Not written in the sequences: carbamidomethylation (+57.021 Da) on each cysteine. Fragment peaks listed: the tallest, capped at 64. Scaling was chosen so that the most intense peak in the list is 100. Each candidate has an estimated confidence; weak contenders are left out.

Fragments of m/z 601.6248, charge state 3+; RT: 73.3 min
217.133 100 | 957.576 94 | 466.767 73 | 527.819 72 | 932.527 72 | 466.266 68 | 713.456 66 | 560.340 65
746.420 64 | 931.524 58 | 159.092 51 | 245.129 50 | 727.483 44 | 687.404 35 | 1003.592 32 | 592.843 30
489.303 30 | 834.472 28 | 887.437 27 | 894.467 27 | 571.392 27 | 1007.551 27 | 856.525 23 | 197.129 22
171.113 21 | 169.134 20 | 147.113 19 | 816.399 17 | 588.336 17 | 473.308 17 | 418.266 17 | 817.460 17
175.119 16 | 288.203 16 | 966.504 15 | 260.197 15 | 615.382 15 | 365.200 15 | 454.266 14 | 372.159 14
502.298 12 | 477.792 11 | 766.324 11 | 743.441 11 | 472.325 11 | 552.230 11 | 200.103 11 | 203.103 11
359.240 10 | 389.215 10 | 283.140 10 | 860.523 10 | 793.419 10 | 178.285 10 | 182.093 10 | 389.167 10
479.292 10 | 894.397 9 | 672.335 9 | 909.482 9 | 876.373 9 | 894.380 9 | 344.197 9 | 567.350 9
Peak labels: 147.11: y1+; 260.20: y2+; 418.27: y4+; 489.30: y5+; 560.34: y6+; 746.42: y7+; 909.48: y8+; 966.50: y9+; 203.10: b2+; 389.17: b4+; 552.23: b5+; 766.32: b7+; 894.38: b9+; 365.20: y7-NH3++; 876.37: b9-H2O+; 159.09: imm W
Peptide call: TTADYVDAGYWAASAIK
Estimated confidence: confident, 99%
Molecular formula: C82H119N19O27
Mass error: +0.2 ppm
Bond coverage: 12 of 16
Protein match: Phosphoserine aminotransferase (serC, Q8XEA7)
Position in protein: 92-108
Protein's organism: Escherichia coli

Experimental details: Species sampled: Escherichia coli. Sample details: run type: fraction series; strain: K12; material: affinity pull-down eluate from cell lysate; genotype: SPA-tagged nusG; treatment: anti-FLAG pull-down, bait NusG; extract: sulfo-SDA crosslinked tryptic peptides, peptide size exclusion fraction; fraction: SEC fraction 10. Enzyme used for proteolysis: trypsin. Mass spectrometer: Orbitrap Fusion Lumos.